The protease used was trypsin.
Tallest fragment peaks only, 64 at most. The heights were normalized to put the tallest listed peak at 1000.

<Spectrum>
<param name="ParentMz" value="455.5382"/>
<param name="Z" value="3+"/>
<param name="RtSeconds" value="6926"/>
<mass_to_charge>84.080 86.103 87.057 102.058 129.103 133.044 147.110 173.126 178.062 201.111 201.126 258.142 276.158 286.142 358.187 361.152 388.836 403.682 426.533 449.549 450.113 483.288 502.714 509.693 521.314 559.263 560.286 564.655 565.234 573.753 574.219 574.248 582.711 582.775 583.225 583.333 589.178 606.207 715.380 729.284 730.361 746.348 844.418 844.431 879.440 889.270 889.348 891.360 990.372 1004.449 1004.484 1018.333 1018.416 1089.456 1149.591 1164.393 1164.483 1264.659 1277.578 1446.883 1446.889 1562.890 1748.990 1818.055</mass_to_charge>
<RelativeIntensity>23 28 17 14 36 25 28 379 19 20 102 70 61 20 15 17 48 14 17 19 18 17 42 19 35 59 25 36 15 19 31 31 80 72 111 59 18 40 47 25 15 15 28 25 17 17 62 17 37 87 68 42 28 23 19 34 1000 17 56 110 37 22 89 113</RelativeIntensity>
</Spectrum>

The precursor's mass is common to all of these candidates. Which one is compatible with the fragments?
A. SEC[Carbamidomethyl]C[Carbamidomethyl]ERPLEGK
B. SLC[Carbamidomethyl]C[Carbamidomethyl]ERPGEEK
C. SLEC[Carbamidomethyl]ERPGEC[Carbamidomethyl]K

Pick B, SLC[Carbamidomethyl]C[Carbamidomethyl]ERPGEEK. Matching the b and y ions to the spectrum gives 2 for A, 14 for B and 5 for C.

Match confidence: firm
Identified fragments:
m/z 147.110: y_1
m/z 276.158: y_2
m/z 559.263: y_5
m/z 715.380: y_6
m/z 358.187: y_6^2
m/z 844.418: y_7
m/z 1004.449: y_8
m/z 502.714: y_8^2
m/z 1164.483: y_9
m/z 388.836: y_9^3
m/z 1277.578: y_10
m/z 426.533: y_10^3
m/z 201.126: b_2
m/z 361.152: b_3
m/z 403.682: b_6^2
m/z 1089.456: b_9
m/z 129.103: y_1-18
m/z 258.142: y_2-18
m/z 573.753: y_9-18^2
m/z 574.219: y_9-17^2
m/z 173.126: a_2
m/z 449.549: prec-18^3
m/z 450.113: internal C[Carbamidomethyl]C[Carbamidomethyl]E
m/z 606.207: internal C[Carbamidomethyl]C[Carbamidomethyl]ER
m/z 84.080: imm(K-17)
m/z 102.058: imm(E)
m/z 133.044: imm(C(cam))